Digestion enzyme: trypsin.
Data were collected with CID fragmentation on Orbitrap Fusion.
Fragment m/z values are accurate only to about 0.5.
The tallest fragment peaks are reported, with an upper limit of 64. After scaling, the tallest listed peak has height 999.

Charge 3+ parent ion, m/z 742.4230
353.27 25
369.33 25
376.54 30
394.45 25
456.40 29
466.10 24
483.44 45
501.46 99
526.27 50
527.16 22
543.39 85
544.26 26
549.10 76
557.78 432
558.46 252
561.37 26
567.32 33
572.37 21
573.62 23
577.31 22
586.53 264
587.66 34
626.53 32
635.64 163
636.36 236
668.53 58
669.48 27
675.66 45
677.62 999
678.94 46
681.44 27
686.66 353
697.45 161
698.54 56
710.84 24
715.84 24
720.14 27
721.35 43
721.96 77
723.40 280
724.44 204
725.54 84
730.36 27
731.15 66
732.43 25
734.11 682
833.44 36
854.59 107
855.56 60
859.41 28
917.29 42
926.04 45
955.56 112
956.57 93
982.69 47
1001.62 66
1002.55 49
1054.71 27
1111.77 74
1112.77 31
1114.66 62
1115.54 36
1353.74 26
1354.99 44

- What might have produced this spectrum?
  - [TMT6plex]-MSLNTGPAIGVTIPTPSALR, near certain, 99%

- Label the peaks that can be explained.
  m/z 543.39: y5
m/z 854.59: y8
m/z 955.56: y9
m/z 1054.71: y10
m/z 1111.77: y11
m/z 561.37: b3
m/z 1001.62: b8
m/z 501.46: b8²⁺
m/z 1114.66: b9
m/z 557.78: b9²⁺
m/z 586.53: b10²⁺
m/z 635.64: b11²⁺
m/z 686.66: b12²⁺
m/z 723.40: y7-H2O
m/z 677.62: b12-H2O²⁺
m/z 734.11: b13-H2O²⁺
m/z 544.26: y5+i
m/z 855.56: y8+i
m/z 1002.55: b8+i
m/z 1112.77: y11+i
m/z 1115.54: b9+i

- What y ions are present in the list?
  y5, y8, y9, y10 and y11.

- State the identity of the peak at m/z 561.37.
  m/z 561.37 is due to b3, that is, the first 3 residues (MSL), charge 1+.